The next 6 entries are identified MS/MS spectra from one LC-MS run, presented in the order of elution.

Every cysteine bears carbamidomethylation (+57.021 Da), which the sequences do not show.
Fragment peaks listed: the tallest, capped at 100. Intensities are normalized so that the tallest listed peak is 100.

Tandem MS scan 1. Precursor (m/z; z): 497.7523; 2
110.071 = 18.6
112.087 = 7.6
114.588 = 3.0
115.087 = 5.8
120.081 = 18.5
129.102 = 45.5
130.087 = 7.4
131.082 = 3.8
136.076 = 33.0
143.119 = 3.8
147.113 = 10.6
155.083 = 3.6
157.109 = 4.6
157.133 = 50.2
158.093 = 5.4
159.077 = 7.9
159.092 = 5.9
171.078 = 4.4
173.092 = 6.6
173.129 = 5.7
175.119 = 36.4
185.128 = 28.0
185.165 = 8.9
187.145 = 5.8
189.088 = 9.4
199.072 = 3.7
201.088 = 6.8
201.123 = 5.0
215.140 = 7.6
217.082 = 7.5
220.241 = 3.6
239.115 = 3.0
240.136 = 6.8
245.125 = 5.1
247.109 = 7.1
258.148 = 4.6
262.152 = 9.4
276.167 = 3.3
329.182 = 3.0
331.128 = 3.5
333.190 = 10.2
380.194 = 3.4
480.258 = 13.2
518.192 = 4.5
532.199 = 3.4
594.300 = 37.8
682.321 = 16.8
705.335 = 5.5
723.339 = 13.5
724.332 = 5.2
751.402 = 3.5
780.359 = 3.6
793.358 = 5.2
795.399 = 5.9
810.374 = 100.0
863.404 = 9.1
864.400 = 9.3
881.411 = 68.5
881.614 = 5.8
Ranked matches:
#1 IASENFASR (very high, 99%)
Elemental formula: C42H67N13O15
Share of listed intensity explained: 64%
Protein match: Serine hydroxymethyltransferase, cytosolic (SHMT1, P34896)
Fragment ions:
112.087 → immonium R-NH3
120.081 → immonium F
131.082 → int AS-CO
157.109 → y1-H2O
157.133 → a2
158.093 → y1-NH3
159.077 → int AS
175.119 → y1
185.128 → b2
189.088 → int SE-CO
199.072 → int SE-H2O
217.082 → int SE
245.125 → y2-NH3
262.152 → y2
331.128 → int SEN
333.190 → y3
480.258 → y4
594.300 → y5
705.335 → y6-H2O
723.339 → y6
793.358 → y7-NH3
810.374 → y7
863.404 → y8-H2O
864.400 → y8-H2O M+1
881.411 → y8

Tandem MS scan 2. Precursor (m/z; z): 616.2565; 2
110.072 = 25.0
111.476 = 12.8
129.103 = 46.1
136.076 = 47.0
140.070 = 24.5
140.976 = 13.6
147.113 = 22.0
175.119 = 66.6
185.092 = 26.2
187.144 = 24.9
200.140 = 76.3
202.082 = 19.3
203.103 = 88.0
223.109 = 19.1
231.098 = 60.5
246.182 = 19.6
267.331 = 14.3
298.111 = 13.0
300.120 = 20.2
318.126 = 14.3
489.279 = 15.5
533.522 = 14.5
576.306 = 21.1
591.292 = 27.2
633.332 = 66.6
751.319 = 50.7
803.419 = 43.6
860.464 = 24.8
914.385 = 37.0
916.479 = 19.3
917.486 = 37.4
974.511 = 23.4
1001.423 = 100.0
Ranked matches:
#1 TESYCETWR (very high, 99%)
Elemental formula: C52H74N14O19S
Share of listed intensity explained: 45%
Protein match: Collagen alpha-1(XVIII) chain (COL18A1, P39060)
Fragment ions:
136.076 → immonium Y
175.119 → y1
203.103 → a2
231.098 → b2
300.120 → b3-H2O
318.126 → b3
591.292 → y4
751.319 → y5
914.385 → y6
1001.423 → y7

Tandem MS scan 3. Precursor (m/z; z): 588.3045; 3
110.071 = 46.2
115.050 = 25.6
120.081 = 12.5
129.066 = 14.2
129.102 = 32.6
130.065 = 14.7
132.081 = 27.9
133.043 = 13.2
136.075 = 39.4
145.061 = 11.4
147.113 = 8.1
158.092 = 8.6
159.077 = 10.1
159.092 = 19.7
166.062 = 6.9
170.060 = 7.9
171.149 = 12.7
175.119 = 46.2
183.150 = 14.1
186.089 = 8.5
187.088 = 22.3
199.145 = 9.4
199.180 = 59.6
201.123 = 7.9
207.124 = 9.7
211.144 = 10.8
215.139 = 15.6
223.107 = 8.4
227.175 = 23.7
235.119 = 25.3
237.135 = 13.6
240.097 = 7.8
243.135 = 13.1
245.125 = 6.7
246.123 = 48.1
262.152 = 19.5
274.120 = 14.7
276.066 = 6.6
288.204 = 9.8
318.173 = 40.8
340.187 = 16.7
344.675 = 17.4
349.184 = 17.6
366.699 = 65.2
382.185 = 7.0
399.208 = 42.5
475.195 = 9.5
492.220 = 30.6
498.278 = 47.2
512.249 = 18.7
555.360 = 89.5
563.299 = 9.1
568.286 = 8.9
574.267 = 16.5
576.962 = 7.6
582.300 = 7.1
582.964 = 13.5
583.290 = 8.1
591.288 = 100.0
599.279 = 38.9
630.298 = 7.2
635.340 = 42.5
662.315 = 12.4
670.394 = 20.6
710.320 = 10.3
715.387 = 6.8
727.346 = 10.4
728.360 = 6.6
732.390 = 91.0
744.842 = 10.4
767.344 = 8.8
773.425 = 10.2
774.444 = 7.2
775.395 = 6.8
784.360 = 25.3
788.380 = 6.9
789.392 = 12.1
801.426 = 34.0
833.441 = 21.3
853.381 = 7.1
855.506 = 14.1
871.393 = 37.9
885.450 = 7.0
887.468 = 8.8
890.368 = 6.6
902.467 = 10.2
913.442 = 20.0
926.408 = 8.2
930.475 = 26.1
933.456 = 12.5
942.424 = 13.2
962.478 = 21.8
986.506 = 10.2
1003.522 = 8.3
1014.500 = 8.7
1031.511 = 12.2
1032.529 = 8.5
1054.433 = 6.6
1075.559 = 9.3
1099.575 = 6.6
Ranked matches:
#1 [Carbamyl]-RYEVPLETPHVHSR (high, 85%)
Elemental formula: C77H119N25O23
Share of listed intensity explained: 50%
Protein match: Lysosomal alpha-glucosidase (GAA, P10253)
Fragment ions:
110.071 → immonium H
136.075 → immonium Y
158.092 → y1-NH3
175.119 → y1
183.150 → int PL-CO
207.124 → int PH-CO
211.144 → int PL
215.139 → int LE-CO
235.119 → int PH
237.135 → int HV
243.135 → int LE
245.125 → y2-NH3
262.152 → y2
318.173 → y5++
340.187 → int PLE
344.675 → b5++
366.699 → y6++
382.185 → y3-NH3
399.208 → y3
475.195 → b3-NH3
492.220 → b3
498.278 → y4
574.267 → b4-NH3
582.300 → p-H2O+++
591.288 → b4
635.340 → y5
732.390 → y6
801.426 → b6
833.441 → y7
902.467 → a7
913.442 → b7-NH3
930.475 → b7
962.478 → y8
1003.522 → a8
1031.511 → b8
1075.559 → y9

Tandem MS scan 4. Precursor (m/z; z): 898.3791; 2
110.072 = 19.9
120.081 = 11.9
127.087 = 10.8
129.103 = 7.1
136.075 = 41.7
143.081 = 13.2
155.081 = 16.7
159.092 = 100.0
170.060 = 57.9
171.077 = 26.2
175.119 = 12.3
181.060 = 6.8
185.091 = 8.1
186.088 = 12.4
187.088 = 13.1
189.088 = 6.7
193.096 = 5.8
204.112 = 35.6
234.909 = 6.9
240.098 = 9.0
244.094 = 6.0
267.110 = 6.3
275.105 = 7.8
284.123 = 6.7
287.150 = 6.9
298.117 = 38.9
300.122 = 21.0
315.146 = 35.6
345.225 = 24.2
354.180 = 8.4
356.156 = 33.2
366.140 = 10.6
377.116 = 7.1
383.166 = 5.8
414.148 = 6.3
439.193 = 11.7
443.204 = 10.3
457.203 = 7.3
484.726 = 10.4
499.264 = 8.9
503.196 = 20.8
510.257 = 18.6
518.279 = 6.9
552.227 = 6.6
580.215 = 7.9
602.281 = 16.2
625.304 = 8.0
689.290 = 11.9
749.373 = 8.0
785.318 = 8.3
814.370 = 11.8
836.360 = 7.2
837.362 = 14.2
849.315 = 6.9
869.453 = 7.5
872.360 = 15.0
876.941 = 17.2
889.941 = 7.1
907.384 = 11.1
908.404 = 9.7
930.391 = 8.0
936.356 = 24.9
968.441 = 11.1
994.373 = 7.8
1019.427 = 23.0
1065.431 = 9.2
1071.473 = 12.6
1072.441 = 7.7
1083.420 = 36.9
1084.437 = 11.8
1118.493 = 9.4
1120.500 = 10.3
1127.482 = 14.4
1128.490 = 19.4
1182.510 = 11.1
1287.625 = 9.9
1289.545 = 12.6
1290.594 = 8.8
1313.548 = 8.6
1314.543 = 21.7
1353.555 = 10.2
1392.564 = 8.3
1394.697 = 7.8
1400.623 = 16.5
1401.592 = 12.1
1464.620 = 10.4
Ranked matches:
#1 WQQGNVFSCSVM[Oxidation]HEA (very high, 99%)
Elemental formula: C76H110N22O25S2
Share of listed intensity explained: 34%
Fragment ions:
110.072 → immonium H
120.081 → immonium F
159.092 → immonium W
287.150 → a2
298.117 → b2-NH3
315.146 → b2
356.156 → y3
439.193 → y4-CH4SO
443.204 → b3
503.196 → y4
689.290 → y6
849.315 → y7
872.360 → y8-CH4SO
936.356 → y8
1019.427 → y9-CH4SO
1083.420 → y9
1118.493 → y10-CH4SO
1353.555 → y12

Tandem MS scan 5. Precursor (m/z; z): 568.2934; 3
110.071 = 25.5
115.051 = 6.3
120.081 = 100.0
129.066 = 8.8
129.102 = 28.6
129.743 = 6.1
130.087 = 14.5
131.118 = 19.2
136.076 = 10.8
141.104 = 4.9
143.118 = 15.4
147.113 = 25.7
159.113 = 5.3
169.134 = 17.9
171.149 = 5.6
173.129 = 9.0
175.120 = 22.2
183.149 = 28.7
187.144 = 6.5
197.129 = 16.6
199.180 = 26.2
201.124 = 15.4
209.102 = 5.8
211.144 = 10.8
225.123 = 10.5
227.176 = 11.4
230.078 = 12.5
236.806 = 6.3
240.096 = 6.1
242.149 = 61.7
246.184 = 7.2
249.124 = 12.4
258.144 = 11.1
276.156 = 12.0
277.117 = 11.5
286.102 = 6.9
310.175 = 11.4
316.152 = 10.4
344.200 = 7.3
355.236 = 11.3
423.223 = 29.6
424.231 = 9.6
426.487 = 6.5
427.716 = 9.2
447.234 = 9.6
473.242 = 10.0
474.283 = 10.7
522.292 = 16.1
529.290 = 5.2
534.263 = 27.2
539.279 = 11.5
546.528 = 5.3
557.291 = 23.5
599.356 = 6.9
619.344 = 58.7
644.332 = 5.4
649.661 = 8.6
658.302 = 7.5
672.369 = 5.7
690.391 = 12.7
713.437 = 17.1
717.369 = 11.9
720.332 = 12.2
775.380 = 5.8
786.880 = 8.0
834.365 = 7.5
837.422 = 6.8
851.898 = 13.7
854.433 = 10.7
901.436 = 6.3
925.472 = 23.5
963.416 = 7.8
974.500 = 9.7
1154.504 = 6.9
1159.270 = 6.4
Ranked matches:
#1 IQISDINDNAPVFEK (very high, 99%)
Elemental formula: C75H119N19O26
Share of listed intensity explained: 44%
Protein match: Protocadherin-12 (PCDH12, Q9NPG4)
Fragment ions:
120.081 → immonium F
129.102 → y1-H2O
130.087 → y1-NH3
147.113 → y1
225.123 → b2-NH3
242.149 → b2
258.144 → y2-H2O
276.156 → y2
310.175 → y5++
316.152 → int ISD
355.236 → b3
423.223 → y3
473.242 → int PVFE
522.292 → y4
539.279 → b5-H2O
557.291 → b5
619.344 → y5
672.369 → y6-H2O
690.391 → y6
786.880 → y14-NH3++
901.436 → y8-H2O

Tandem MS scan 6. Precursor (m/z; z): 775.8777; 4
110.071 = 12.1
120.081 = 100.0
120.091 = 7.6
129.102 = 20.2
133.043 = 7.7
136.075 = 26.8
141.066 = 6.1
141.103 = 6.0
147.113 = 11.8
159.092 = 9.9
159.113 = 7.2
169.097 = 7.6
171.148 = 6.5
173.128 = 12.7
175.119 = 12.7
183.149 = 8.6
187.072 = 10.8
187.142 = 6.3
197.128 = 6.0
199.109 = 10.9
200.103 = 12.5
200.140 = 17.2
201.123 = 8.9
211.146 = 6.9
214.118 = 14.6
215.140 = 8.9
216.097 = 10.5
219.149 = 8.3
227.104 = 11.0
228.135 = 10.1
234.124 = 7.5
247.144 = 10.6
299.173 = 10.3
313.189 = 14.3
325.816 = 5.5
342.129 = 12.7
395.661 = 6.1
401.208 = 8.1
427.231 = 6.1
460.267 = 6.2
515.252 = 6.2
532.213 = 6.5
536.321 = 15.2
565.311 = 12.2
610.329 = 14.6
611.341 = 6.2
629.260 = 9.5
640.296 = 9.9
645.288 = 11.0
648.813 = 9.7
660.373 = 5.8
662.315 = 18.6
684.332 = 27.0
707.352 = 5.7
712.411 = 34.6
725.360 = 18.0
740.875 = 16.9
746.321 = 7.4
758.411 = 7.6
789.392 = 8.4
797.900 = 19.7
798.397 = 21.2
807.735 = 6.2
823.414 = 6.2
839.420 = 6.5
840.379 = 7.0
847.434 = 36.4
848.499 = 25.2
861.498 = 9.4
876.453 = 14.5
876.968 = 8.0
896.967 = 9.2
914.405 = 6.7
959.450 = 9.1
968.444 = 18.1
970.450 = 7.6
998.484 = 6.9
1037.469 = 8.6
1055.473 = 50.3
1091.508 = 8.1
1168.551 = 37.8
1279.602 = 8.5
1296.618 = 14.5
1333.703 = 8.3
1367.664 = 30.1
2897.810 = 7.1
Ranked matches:
#1 AN[Deamidated]LTNFPEN[Deamidated]GTFVVNIAQLSQDDSGRYK (high, 90%)
#2 ANLTN[Deamidated]FPEN[Deamidated]GTFVVNIAQLSQDDSGRYK (very low, 5%)
Positional isomers that this scan does not fully resolve.
Elemental formula: C135H206N36O48
Share of listed intensity explained: 68%
Protein match: Polymeric immunoglobulin receptor (PIGR, P01833)
Fragment ions under the best match:
120.081 → immonium F
129.102 → y1-H2O
136.075 → immonium Y
147.113 → y1
173.128 → int LS-CO
187.072 → b2
187.142 → int LT-CO
197.128 → int LT-H2O
199.109 → int PE-CO
200.103 → int AQ
200.140 → int NI-CO
201.123 → int LS
214.118 → int VN
215.140 → int LT
216.097 → int TN
219.149 → int FV-CO
227.104 → int PE
228.135 → int NI
247.144 → int FV
299.173 → int NIA
313.189 → int VVN
342.129 → int PEN[Deamidated]
401.208 → b4
427.231 → int NIAQ
515.252 → b5
610.329 → y5
640.296 → y11-NH3++
645.288 → b6-NH3
648.813 → y11++
662.315 → b6
684.332 → y12++
707.352 → y6-H2O
725.360 → y6
740.875 → y13++
789.392 → y14-NH3++
797.900 → y14++
798.397 → y14++ M+1
840.379 → y7
847.434 → y15++
896.967 → y16++
968.444 → y8
1037.469 → y9-H2O
1055.473 → y9
1168.551 → y10
1279.602 → y11-NH3
1296.618 → y11
1367.664 → y12

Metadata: Taxon: Homo sapiens. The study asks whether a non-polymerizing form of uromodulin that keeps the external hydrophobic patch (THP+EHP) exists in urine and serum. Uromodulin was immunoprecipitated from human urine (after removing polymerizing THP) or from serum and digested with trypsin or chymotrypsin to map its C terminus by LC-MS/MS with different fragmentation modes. Conditions of this sample: material: urine; method: Orbitrap Exploris 480, FAIMS 3 compensation voltages, 180 min gradient. The digestion used trypsin. The data were collected using HCD fragmentation.